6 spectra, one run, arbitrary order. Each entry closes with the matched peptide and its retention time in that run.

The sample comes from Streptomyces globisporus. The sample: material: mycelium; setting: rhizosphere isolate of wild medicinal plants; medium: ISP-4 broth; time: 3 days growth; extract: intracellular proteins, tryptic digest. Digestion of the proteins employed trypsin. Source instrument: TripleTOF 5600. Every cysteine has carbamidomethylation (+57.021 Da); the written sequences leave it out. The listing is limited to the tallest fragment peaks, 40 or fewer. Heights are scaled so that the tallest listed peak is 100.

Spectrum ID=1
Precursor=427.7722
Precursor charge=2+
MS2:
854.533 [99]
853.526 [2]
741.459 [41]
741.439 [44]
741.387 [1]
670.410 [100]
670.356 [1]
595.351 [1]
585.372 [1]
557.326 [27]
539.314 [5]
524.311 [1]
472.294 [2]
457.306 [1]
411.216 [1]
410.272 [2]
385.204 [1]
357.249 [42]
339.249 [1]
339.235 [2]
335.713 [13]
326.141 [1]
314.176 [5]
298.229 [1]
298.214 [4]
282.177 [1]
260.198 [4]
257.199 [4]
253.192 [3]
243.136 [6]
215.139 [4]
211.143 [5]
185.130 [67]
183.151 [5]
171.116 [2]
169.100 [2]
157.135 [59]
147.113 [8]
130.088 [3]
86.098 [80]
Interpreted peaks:
| m/z | ion |
|---|---|
| 86.098 | imm(L/I) |
| 130.088 | y1-NH3 |
| 147.113 | y1 |
| 157.135 | a2 |
| 183.151 | internal PL-CO |
| 185.130 | b2 |
| 211.143 | internal PL |
| 215.139 | internal LE-CO |
| 243.136 | internal LE |
| 260.198 | y2 |
| 298.214 | b3 |
| 335.713 | y6 2+ |
| 357.249 | y3 |
| 539.314 | y5-H2O |
| 557.326 | y5 |
| 595.351 | b6 |
| 670.410 | y6 |
| 741.459 | y7 |
| 854.533 | precursor |
Likeliest peptide: LALEAPLK - secure, 99%
tR = 24.8 min

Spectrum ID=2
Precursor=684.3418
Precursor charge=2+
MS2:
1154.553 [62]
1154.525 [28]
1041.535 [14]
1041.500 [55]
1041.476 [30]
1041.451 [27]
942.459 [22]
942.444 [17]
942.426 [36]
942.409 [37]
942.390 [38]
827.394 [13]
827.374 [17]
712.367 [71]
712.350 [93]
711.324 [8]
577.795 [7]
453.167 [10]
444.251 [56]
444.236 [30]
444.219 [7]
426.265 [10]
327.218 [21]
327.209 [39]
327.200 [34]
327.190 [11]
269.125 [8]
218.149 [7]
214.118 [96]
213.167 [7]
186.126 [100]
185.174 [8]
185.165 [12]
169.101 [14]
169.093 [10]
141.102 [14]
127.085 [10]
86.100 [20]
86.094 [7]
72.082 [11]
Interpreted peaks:
| m/z | ion |
|---|---|
| 72.082 | imm(V) |
| 86.094 | imm(L/I) |
| 186.126 | a2 |
| 214.118 | b2 |
| 218.149 | y2 |
| 269.125 | internal PGN |
| 327.200 | b3 |
| 426.265 | b4 |
| 444.251 | y4 |
| 577.795 | y11 2+ |
| 712.367 | y7 |
| 827.394 | y8 |
| 942.409 | y9 |
| 1041.476 | y10 |
| 1154.553 | y11 |
Likeliest peptide: NVLVDDPGNPEAK - secure, 99%
tR = 17.5 min

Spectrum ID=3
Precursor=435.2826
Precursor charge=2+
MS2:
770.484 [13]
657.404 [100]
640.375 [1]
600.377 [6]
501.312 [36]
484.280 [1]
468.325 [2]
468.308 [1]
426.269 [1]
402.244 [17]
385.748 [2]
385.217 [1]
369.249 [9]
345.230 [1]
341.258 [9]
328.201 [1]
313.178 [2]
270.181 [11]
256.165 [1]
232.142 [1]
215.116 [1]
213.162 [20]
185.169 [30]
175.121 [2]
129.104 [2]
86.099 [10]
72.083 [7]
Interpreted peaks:
| m/z | ion |
|---|---|
| 72.083 | imm(V) |
| 86.099 | imm(L/I) |
| 175.121 | y1 |
| 213.162 | b2 |
| 215.116 | y2-NH3 |
| 232.142 | y2 |
| 256.165 | internal GVV |
| 270.181 | b3 |
| 328.201 | y3-NH3 |
| 345.230 | y3 |
| 369.249 | b4 |
| 385.217 | y4-NH3 |
| 385.748 | y8 2+ |
| 402.244 | y4 |
| 426.269 | precursor-H2O 2+ |
| 468.325 | b5 |
| 484.280 | y5-NH3 |
| 501.312 | y5 |
| 600.377 | y6 |
| 640.375 | y7-NH3 |
| 657.404 | y7 |
| 770.484 | y8 |
Likeliest peptide: VLGVVGLGR - secure, 99%
tR = 25.9 min

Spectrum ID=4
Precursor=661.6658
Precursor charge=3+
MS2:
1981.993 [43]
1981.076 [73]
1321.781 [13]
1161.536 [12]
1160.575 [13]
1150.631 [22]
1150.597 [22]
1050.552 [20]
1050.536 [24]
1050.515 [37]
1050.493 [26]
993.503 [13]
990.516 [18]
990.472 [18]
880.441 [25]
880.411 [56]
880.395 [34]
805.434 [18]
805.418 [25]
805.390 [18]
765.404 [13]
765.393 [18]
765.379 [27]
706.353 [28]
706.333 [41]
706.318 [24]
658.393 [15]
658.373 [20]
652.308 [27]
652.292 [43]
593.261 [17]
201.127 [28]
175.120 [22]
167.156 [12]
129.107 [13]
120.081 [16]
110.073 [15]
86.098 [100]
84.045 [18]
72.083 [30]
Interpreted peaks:
| m/z | ion |
|---|---|
| 72.083 | imm(V) |
| 84.045 | imm(E-H2O) |
| 86.098 | imm(L/I) |
| 120.081 | imm(F) |
| 175.120 | y1 |
| 593.261 | b5 |
| 652.308 | y5 |
| 706.333 | b6 |
| 765.393 | y6 |
| 805.418 | b7 |
| 880.411 | y7 |
| 990.472 | b9 |
| 993.503 | y8 |
| 1050.515 | y9 |
| 1160.575 | y10-H2O |
| 1161.536 | y10-NH3 |
Likeliest peptide: DGKYEIVQGLDINEFSR - secure, 99%
tR = 34.1 min

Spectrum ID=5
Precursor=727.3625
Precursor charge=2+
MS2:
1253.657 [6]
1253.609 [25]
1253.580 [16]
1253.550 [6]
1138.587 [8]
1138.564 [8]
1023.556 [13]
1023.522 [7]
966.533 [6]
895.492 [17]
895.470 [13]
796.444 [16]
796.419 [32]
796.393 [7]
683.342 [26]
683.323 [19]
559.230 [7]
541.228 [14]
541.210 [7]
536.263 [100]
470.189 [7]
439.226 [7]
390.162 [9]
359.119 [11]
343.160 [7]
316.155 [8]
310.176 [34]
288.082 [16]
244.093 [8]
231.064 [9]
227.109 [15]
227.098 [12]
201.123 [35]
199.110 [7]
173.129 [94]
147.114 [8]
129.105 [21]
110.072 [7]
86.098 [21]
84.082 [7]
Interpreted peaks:
| m/z | ion |
|---|---|
| 84.082 | imm(K-NH3) |
| 86.098 | imm(L/I) |
| 147.114 | y1 |
| 173.129 | a2 |
| 201.123 | b2 |
| 231.064 | internal DD |
| 244.093 | internal DGA |
| 288.082 | internal DDG |
| 310.176 | y2 |
| 316.155 | b3 |
| 343.160 | internal DGAV |
| 359.119 | internal DDGA |
| 439.226 | y3 |
| 470.189 | b5-H2O |
| 536.263 | y4 |
| 541.228 | b6-H2O |
| 559.230 | b6 |
| 683.342 | y5 |
| 796.419 | y6 |
| 895.492 | y7 |
| 966.533 | y8 |
| 1023.556 | y9 |
| 1138.587 | y10 |
| 1253.609 | y11 |
Likeliest peptide: SLDDGAVLFPEYK - secure, 99%
tR = 33.2 min

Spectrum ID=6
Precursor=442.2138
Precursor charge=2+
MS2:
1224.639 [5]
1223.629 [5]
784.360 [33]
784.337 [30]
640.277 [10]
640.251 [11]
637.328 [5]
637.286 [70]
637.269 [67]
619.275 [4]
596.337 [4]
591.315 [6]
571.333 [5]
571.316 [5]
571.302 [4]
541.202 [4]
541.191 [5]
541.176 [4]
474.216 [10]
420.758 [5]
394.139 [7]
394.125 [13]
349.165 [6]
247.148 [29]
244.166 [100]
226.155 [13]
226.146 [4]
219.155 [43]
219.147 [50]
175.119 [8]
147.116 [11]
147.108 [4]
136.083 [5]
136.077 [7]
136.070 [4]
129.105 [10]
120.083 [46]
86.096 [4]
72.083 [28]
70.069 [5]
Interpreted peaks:
| m/z | ion |
|---|---|
| 72.083 | imm(V) |
| 120.083 | imm(F) |
| 136.077 | imm(Y) |
| 219.147 | a2 |
| 226.155 | y2-H2O |
| 244.166 | y2 |
| 247.148 | b2 |
| 394.125 | internal YDD |
| 474.216 | y4 |
| 541.191 | internal FYDD |
| 619.275 | y5-H2O |
| 637.286 | y5 |
| 640.251 | b5 |
| 784.360 | y6 |
Likeliest peptide: VFYDDPK - secure, 98%
tR = 14.6 min